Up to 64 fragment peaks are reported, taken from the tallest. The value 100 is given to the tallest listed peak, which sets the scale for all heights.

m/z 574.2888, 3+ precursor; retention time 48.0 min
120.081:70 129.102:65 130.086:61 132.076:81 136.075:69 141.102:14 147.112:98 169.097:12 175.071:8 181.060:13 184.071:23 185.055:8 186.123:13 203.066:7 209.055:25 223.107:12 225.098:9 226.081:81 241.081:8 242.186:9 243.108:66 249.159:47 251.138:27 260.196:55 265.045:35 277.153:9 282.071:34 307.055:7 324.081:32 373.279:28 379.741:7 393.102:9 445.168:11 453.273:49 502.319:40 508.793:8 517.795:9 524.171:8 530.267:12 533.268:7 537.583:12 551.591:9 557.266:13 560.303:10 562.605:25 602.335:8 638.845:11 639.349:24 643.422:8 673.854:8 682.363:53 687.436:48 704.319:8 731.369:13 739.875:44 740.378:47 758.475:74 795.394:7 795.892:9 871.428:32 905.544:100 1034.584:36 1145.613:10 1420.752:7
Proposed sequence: NQDSNQEFAK[Carbamidomethyl]ELLK
Estimated confidence: 0.90
Mass error: +1.0 ppm; Share of listed intensity explained: 63%; Bond coverage: 11 of 13; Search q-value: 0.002; Protein: Dolichyl-diphosphooligosaccharide--protein glycosyltransferase subunit WBP1 (WBP1, P33767); Protein's organism: Saccharomyces cerevisiae; Precursor neutral mass: 1719.845 Da
Marked peaks: 120.08 immonium F, 129.10 y1-H2O, 130.09 y1-NH3, 147.11 y1, 175.07 internal DS-CO, 185.06 internal DS-H2O, 203.07 internal DS, 225.10 b2-H2O, 226.08 b2-NH3, 242.19 y2-H2O, 243.11 b2, 260.20 y2, 373.28 y3, 379.74 y6(2+), 445.17 b4, 453.27 y7(2+), 502.32 y4, 508.79 y8-H2O(2+), 517.80 y8(2+), 533.27 internal EFAK[Carbamidomethyl], 638.85 y10(2+), 673.85 y11-NH3(2+), 682.36 y11(2+), 687.44 y5, 739.88 y12(2+), 740.38 y12(2+) 13C, 758.48 y6, 795.39 y13-NH3(2+), 795.89 y13-NH3(2+) 13C, 905.54 y7, 1034.58 y8, 1145.61 y9-NH3

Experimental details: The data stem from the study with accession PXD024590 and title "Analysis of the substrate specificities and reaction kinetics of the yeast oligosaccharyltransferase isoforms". The sample was prepared from Saccharomyces cerevisiae. Conditions of this sample: strain: BY4742 derivative; material: purified oligosaccharyltransferase complex; genotype: OST3 complex only (ost6 deletion, OST3 overexpression, OST4-1D4 tag); extract: tryptic peptides, EndoH deglycosylated. Enzyme used for proteolysis: trypsin. Acquisition details: instrument Q Exactive, fragmentation HCD.